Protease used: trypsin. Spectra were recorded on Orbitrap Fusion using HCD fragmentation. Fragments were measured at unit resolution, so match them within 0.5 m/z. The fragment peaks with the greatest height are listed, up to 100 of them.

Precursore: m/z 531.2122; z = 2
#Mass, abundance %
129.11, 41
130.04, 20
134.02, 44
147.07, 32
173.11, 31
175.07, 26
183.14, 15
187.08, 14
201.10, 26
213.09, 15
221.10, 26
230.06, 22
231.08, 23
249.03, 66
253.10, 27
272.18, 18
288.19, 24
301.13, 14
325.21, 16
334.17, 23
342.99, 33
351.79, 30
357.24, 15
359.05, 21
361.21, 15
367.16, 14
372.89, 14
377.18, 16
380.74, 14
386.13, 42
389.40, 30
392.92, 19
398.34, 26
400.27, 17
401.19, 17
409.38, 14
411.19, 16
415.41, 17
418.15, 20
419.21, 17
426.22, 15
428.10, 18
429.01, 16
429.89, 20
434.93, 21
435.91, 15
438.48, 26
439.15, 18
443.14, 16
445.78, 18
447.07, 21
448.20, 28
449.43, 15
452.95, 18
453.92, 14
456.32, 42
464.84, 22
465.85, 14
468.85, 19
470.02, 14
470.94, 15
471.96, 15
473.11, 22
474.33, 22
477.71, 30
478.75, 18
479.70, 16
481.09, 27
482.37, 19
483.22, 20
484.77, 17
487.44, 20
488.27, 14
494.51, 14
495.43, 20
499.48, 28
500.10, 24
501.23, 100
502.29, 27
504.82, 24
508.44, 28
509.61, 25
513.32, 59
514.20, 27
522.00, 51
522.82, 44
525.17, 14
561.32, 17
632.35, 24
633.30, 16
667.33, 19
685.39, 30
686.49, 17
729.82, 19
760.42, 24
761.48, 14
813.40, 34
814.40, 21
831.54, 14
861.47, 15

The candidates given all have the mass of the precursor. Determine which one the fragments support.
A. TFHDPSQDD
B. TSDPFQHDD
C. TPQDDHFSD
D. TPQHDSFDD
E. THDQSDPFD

Selected: A, TFHDPSQDD. The matched b and y ions number 11 for A, 8 for B, 6 for C, 6 for D and 5 for E.

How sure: 0.98
Explained peaks:
  134.02 y1+
  221.10 a2+
  231.08 b2-H2O+ or y2-H2O+
  249.03 y2+ or b2+
  377.18 y3+
  386.13 b3+
  483.22 b4-H2O+
  501.23 b4+
  502.29 b4+ iso1
  522.00 precursor-H2O++
  561.32 y5+
  685.39 b6+
  686.49 b6+ iso1
  813.40 y7+ or b7+